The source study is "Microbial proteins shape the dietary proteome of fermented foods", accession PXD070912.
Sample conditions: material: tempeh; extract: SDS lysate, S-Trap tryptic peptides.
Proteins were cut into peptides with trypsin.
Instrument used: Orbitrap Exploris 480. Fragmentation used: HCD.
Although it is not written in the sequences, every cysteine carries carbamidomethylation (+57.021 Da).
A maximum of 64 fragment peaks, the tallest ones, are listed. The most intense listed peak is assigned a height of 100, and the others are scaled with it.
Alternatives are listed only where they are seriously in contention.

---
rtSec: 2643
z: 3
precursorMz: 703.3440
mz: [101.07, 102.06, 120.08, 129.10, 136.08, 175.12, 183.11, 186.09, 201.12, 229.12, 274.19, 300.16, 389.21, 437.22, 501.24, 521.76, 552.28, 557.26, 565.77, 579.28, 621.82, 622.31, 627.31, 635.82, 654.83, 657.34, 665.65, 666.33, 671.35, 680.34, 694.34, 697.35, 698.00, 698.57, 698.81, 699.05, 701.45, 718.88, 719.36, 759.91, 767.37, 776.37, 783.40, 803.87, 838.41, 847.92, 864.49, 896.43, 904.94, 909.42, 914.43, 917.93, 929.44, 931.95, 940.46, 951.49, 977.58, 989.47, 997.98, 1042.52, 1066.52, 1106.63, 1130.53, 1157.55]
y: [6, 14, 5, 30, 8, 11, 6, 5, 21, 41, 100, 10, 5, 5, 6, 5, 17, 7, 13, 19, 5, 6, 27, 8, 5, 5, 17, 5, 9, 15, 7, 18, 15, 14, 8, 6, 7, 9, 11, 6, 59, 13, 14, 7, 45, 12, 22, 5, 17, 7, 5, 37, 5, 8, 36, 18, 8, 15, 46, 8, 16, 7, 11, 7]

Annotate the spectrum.
175.12 → y1
274.19 → y2
389.21 → y3
552.28 → y4
680.34 → y5
767.37 → y6
838.41 → y7
951.49 → y8
1066.52 → y9
654.83 → y11(2+)
718.88 → y12(2+)
783.40 → y13(2+)
847.92 → y14(2+)
904.94 → y15(2+)
940.46 → y16(2+)
997.98 → y17(2+)
665.65 → y17(3+)
229.12 → b2
300.16 → b3
914.43 → b8
1042.52 → b9
521.76 → b9(2+)
1157.55 → b10
579.28 → b10(2+)
635.82 → b11(2+)
917.93 → b16(2+)
931.95 → y16-17(2+)
989.47 → y17-17(2+)
627.31 → b11-17(2+)
909.42 → b16-17(2+)
201.12 → a2
697.35 → prec-18(3+)
186.09 → internal-AN
101.07 → imm(Q)
102.06 → imm(E)
136.08 → imm(Y)

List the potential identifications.
IDANEEKNKDLASQYDVR (0.99)